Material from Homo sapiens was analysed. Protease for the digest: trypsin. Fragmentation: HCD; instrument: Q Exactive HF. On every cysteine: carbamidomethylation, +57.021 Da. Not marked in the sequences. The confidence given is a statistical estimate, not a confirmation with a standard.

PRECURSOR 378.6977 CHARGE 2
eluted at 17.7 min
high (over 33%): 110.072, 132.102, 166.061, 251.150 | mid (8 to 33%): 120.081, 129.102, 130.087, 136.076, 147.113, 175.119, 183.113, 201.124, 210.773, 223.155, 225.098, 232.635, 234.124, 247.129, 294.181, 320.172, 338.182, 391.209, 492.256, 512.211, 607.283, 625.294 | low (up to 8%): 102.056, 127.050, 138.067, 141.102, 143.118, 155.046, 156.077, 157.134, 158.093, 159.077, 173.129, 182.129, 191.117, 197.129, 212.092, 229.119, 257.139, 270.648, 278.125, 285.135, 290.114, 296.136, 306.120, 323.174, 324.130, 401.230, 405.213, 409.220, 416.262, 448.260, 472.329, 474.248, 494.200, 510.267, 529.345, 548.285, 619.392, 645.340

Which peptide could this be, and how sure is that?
{"IHSATDL": "high"}

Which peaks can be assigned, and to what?
* 110.072 = H immonium
* 132.102 = y1
* 159.077 = int SA
* 223.155 = a2
* 225.098 = int HS
* 229.119 = y2-H2O
* 247.129 = y2
* 251.150 = b2
* 278.125 = int HSA-H2O
* 296.136 = int HSA
* 320.172 = b3-H2O
* 338.182 = b3
* 391.209 = b4-H2O
* 409.220 = b4
* 492.256 = b5-H2O
* 510.267 = b5
* 607.283 = b6-H2O
* 625.294 = b6

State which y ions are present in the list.
y1 and y2.

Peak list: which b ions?
b2, b3, b4, b5 and b6.